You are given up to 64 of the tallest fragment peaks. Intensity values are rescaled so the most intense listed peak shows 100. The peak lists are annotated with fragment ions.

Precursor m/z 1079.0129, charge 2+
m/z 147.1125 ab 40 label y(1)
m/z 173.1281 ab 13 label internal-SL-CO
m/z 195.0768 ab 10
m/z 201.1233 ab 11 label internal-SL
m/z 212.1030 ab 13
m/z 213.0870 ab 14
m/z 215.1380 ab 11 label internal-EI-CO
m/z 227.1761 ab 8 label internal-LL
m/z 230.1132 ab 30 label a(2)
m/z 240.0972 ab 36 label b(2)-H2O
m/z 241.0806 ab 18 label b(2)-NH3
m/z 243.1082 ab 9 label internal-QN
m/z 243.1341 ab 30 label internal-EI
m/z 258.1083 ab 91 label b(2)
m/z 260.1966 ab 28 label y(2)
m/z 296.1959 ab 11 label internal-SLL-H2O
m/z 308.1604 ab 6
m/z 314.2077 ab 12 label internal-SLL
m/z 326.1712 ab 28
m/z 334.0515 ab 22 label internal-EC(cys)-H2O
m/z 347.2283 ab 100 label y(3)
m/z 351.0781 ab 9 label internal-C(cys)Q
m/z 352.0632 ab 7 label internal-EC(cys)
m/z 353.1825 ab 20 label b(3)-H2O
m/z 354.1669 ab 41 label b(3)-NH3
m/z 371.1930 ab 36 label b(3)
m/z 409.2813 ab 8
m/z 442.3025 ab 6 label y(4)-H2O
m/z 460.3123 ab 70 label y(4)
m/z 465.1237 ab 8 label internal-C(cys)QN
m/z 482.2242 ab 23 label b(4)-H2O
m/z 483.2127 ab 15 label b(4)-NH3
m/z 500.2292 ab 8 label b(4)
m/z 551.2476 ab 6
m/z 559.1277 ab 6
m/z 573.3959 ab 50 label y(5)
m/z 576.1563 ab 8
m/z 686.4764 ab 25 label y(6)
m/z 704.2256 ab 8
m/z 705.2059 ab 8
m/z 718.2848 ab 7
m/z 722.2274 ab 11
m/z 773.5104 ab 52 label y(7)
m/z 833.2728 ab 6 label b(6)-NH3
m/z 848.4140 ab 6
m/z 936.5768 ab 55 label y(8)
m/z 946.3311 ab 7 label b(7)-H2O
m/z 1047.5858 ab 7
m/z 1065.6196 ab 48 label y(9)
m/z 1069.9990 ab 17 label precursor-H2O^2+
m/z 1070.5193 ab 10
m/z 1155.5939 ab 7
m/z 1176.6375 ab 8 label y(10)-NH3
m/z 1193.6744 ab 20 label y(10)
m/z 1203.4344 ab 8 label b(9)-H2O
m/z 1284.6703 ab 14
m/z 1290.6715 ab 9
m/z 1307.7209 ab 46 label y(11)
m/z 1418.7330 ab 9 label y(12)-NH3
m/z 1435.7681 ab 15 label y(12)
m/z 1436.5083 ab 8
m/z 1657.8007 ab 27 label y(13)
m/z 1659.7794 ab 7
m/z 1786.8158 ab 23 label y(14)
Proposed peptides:
  QEIEC(cys)QNQEYSLLLSIK (probable, 90%)
PTMs: cysteinylation on C5
Matched intensity: 85%
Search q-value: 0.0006
From protein: Keratin, type I cytoskeletal 9 (KRT9, P35527)
Residues: 428-444
Precursor neutral mass: 2156.011 Da
Order not fixed by the main ion series: Q1-E2

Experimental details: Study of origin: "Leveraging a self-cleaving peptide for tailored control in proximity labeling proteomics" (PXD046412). The sample was obtained from Homo sapiens. Conditions of this sample: material: cells; extract: streptavidin pull-down of biotinylated proteins. Protein cleavage by trypsin. Spectrometer: Q Exactive HF. Peaks come from MaxQuant's processed lists, in which most multiply charged fragments are given as 1+.